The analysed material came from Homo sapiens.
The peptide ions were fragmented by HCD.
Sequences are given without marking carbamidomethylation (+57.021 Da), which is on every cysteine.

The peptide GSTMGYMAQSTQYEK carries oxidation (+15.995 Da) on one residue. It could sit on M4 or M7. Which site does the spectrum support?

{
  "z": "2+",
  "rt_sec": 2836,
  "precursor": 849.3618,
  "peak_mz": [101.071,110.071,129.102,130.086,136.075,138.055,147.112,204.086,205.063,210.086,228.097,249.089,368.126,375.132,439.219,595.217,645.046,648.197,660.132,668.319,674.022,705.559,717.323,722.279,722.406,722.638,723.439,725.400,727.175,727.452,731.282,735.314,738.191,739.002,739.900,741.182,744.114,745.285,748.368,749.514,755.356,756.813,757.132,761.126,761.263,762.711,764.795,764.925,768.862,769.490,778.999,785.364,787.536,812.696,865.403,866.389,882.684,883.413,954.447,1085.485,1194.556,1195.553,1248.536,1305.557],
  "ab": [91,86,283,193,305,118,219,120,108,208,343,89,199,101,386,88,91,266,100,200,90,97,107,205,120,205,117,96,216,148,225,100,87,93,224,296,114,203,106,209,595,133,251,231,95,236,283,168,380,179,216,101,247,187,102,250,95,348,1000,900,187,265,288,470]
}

The site is M4, that is, GSTM(ox)GYMAQSTQYEK. y9 at 1085.485, y10 at 1248.536 and y11 at 1305.557 can be explained by M4 but not by M7.

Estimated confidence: secure, 99%
Annotated peaks:
Q immonium 101.071
y1-H2O 129.102
y1-NH3 130.086
Y immonium 136.075
y1 147.112
int. M(ox)G 205.063
b3-H2O 228.097
int. TM(ox) 249.089
int. M(ox)GY 368.126
b4-H2O 375.132
y3 439.219
b6-H2O 595.217
y5 668.319
y6 755.356
y7-H2O 865.403
y7-NH3 866.389
y7 883.413
y8 954.447
y9 1085.485
y10 1248.536
y11 1305.557